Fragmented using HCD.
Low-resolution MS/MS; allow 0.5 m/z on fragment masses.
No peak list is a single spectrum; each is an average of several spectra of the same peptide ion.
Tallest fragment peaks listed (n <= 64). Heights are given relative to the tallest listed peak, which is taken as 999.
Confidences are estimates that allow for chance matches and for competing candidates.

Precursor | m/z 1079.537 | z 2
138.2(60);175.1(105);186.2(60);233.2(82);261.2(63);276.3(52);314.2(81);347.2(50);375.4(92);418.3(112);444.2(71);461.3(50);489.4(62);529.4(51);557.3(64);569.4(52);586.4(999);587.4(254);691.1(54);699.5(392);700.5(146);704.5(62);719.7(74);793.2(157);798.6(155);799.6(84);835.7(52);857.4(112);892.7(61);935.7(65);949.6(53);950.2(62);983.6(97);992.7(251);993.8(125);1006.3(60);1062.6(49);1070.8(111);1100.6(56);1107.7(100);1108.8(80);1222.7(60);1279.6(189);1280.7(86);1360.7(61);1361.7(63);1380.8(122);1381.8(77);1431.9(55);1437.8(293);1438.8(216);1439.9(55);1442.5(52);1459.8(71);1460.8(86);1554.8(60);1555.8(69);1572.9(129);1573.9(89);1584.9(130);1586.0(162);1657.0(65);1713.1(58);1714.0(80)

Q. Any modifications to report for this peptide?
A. No modifications to list.

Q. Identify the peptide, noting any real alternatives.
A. FLNAGAFGTGDDGHVLPAAATR 99%

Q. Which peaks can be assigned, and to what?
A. {"586.4": "y6", "699.5": "y7", "1437.8": "y15", "587.4": "y6 isotope", "992.7": "y10", "1438.8": "y15 isotope", "1279.6": "y13", "793.2": "y16++", "798.6": "y8", "700.5": "y7 isotope", "1584.9": "y16", "1572.9": "b16", "993.8": "y10 isotope", "1380.8": "y14", "857.4": "y18++", "418.3": "y4", "1070.8": "precursor-H2O++", "175.1": "y1", "1107.7": "y11", "983.6": "b21-H2O++", "375.4": "b3", "1573.9": "b16 isotope", "1280.7": "y13 isotope", "799.6": "y8 isotope", "233.2": "a2", "1108.8": "y11 isotope", "1381.8": "y14 isotope", "719.7": "y15++", "1459.8": "b15", "1555.8": "b16-NH3", "935.7": "y9", "557.3": "b6-NH3", "1361.7": "b14 isotope", "261.2": "b2", "489.4": "y5", "704.5": "b7-NH3", "892.7": "y19++", "1360.7": "b14", "1006.3": "y21++", "1222.7": "y12", "1554.8": "b16-H2O", "691.1": "y14++", "949.6": "y20++", "276.3": "y2", "569.4": "y6-NH3"}